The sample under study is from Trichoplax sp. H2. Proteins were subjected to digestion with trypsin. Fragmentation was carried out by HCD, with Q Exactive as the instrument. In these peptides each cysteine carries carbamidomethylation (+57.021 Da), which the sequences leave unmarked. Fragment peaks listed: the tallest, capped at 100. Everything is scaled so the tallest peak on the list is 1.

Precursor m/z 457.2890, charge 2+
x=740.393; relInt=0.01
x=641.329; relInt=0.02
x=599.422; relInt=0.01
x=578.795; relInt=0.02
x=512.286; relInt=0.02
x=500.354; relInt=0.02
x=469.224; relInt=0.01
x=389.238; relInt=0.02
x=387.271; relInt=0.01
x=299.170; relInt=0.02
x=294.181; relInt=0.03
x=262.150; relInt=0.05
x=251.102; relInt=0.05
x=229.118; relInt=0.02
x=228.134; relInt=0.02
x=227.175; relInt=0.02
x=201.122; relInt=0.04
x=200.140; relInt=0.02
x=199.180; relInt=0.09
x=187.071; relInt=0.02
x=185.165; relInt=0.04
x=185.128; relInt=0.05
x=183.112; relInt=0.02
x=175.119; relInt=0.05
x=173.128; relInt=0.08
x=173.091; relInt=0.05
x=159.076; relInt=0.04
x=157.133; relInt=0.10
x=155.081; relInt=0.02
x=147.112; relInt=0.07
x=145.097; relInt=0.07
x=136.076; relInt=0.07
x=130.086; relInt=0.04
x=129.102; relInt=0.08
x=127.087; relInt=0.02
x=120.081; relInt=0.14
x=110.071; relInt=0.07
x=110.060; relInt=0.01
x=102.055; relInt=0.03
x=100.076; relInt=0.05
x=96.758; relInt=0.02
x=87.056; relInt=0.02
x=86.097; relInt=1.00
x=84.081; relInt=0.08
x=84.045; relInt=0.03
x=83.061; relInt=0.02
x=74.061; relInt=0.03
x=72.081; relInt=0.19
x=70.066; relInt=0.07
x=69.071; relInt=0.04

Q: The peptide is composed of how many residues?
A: It has 8 residues.

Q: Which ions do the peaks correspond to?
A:
* 84.045 = imm. E-H2O
* 84.081 = imm. K-NH3
* 86.097 = imm. L/I
* 87.056 = imm. N
* 102.055 = imm. E
* 129.102 = y1-H2O
* 130.086 = y1-NH3
* 147.112 = y1
* 157.133 = a2
* 185.128 = b2
* 199.180 = int. LL-CO
* 200.140 = int. NL-CO
* 227.175 = int. LL
* 228.134 = int. NL
* 299.170 = b3
* 389.238 = y3

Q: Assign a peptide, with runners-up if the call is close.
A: IANLLLEK
Chance of being right: 90%

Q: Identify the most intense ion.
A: m/z 86.097 is identified as imm. L/I, representing the immonium ion of leucine or isoleucine.

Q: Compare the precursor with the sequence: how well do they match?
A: A theoretical m/z of 457.2895 puts the error at -1.1 ppm.

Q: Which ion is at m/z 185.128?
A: Peak at m/z 185.128, assigned b2: the first 2 residues (IA), charge 1+.

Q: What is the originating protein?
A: AAA+ ATPase domain-containing protein (TRIADDRAFT_30182, B3S6M8, Trichoplax adhaerens), residues 719 to 726.